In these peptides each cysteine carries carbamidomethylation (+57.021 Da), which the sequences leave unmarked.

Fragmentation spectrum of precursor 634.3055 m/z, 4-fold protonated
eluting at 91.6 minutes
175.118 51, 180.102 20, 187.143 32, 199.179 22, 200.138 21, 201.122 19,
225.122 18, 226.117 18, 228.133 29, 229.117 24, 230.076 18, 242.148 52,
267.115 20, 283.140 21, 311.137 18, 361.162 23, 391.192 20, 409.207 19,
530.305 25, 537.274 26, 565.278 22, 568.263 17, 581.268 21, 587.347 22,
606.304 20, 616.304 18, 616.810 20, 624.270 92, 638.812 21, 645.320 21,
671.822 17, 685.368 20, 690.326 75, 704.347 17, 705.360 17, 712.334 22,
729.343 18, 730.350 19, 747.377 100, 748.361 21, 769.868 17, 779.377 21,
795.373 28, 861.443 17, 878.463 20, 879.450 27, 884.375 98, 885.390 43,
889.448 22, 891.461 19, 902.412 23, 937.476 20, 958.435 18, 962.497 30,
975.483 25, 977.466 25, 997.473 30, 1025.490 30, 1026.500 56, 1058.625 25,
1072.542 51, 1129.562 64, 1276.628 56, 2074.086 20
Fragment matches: 587.347: y6, 747.377: y7 +C, 975.483: y9 +DI, 1072.542: y10 +P, 1129.562: y11 +G, 565.278: y11 2+, 1276.628: y12 +F, 638.812: y12 2+, 712.334: y13 2+ +M(+15.99), 228.133: b2 +NL, 624.270: b6, 361.162: b7 2+ +P, 884.375: b8 +Y, 997.473: b9 +L, 730.350: y7-NH3, 200.138: a2, 537.274: int YLIM(+15.99)
Candidate: NLHGDSPYLIM(+15.99)FGPDICGPGTKK picked at isotope +1
Match confidence: 75%
Precursor neutral mass: 2533.193 Da (M+1 peak)

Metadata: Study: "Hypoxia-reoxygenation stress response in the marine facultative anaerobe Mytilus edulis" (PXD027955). The sample was obtained from Mytilus edulis. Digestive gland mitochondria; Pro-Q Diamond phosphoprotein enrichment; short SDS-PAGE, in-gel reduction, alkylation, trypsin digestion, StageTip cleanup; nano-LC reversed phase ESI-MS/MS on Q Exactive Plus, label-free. Experimental condition: material: digestive gland mitochondria; extract: phosphoprotein enrichment; treatment: normoxic control. Digestion protease: trypsin.